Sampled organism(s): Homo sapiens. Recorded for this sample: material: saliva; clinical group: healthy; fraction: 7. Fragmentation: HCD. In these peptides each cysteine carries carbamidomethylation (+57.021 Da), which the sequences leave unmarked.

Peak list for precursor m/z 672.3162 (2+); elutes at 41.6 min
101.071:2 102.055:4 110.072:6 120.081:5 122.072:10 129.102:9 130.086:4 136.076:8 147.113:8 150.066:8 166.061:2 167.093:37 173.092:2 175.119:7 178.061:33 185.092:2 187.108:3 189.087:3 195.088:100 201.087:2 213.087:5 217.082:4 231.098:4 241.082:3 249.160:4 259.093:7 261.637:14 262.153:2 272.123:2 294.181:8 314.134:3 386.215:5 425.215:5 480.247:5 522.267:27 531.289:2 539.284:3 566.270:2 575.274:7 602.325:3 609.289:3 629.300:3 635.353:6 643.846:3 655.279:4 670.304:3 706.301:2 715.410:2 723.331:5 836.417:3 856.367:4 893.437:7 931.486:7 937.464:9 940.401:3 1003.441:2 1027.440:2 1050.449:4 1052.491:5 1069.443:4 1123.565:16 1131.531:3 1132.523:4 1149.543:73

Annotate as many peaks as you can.
147.113 is y1; 294.181 is y2; 480.247 is y4; 609.289 is y5; 723.331 is y6; 836.417 is y7; 937.464 is y8; 1052.491 is y9; 1149.543 is y10; 575.274 is y10++; 195.088 is b2; 1050.449 is b10; 129.102 is y1-H2O; 130.086 is y1-NH3; 706.301 is y6-NH3; 1131.531 is y10-H2O; 1132.523 is y10-NH3; 566.270 is y10-H2O++; 167.093 is a2; 185.092 is PD-CO internal; 189.087 is DT-CO internal; 213.087 is PD internal; 217.082 is DT internal; 314.134 is PDT internal; 670.304 is PDTLNQ(+0.98) internal; 102.055 is E immonium; 110.072 is H immonium; 120.081 is F immonium

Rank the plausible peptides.
1) GHPDTLNQ(+0.98)GEFK (prob. 98%)

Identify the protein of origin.
Protein S100-A9 (S100A9, P06702), residues 27 to 38.

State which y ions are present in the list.
y1, y2, y4, y5, y6, y7, y8, y9 and y10.